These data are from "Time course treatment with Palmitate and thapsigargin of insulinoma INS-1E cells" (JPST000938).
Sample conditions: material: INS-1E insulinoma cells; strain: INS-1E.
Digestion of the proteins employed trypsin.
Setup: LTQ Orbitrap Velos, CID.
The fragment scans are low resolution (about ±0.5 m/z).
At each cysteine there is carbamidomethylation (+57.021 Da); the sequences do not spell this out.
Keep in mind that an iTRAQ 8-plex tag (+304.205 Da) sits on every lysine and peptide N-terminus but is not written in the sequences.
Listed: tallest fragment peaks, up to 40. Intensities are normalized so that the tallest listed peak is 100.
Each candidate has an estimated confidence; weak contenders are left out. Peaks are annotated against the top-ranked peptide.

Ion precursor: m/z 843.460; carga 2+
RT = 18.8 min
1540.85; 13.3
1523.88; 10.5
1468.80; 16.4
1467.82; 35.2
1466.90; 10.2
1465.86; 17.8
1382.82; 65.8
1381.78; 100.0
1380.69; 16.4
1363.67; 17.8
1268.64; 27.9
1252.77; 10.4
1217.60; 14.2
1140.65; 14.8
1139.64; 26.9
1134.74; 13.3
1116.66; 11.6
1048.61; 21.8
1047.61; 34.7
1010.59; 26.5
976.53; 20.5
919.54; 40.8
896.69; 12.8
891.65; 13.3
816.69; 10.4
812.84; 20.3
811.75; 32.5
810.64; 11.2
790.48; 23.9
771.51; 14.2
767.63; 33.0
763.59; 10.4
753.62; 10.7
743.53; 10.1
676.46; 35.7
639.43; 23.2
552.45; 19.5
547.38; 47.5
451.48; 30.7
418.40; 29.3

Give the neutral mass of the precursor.
A neutral mass of 1684.905 Da follows from (m/z − 1.00728) × 2.

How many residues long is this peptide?
10 residues.

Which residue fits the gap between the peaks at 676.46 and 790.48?
The gap comes to 114.02. The residue that fits is asparagine (N), residue mass 114.04.

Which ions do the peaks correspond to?
451.48 is y1, 552.45 is y2, 639.43 is y3, 767.63 is y5, 896.69 is y6, 1010.59 is y7, 1139.64 is y8, 1268.64 is y9, 418.40 is b1, 547.38 is b2, 676.46 is b3, 790.48 is b4, 919.54 is b5, 976.53 is b6, 1047.61 is b7, 1134.74 is b8, 1116.66 is b8-H2O, 1217.60 is b9-H2O, 1048.61 is b7 M+1, 1140.65 is y8 M+1

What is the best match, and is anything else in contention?
LEENEGASTK
Chance of being right: 0.99

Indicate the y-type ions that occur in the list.
y1, y2, y3, y5, y6, y7, y8 and y9.

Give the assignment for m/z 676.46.
The identity of the m/z 676.46 peak is b3: the first 3 residues (LEE), charge 1+.

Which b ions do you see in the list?
b1, b2, b3, b4, b5, b6, b7 and b8.

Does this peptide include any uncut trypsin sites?
No missed cleavages.